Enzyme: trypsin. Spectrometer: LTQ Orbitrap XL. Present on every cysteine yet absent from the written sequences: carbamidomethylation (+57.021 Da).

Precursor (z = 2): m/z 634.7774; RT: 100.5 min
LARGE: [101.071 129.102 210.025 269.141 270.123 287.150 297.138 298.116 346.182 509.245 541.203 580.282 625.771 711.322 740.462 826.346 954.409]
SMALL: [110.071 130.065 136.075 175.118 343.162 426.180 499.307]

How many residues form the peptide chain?
The peptide has 10 residues.

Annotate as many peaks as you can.
| m/z | ion |
|---|---|
| 101.07 | a1+ |
| 136.08 | immonium Y |
| 175.12 | y1+ |
| 287.15 | a2+ |
| 298.12 | b2-NH3+ |
| 346.18 | y3+ |
| 426.18 | b3-NH3+ |
| 509.25 | y4+ |
| 541.20 | b4-NH3+ |
| 580.28 | y5+ |
| 625.77 | parent-H2O++ |
| 711.32 | y6+ |
| 826.35 | y7+ |
| 954.41 | y8+ |

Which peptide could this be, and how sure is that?
QWQDMAYNGR
Confidence: very high

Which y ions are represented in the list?
y1, y3, y4, y5, y6, y7 and y8.

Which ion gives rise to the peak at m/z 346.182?
The signal at m/z 346.182 is annotated y3+: the last 3 residues (NGR), charge 1+.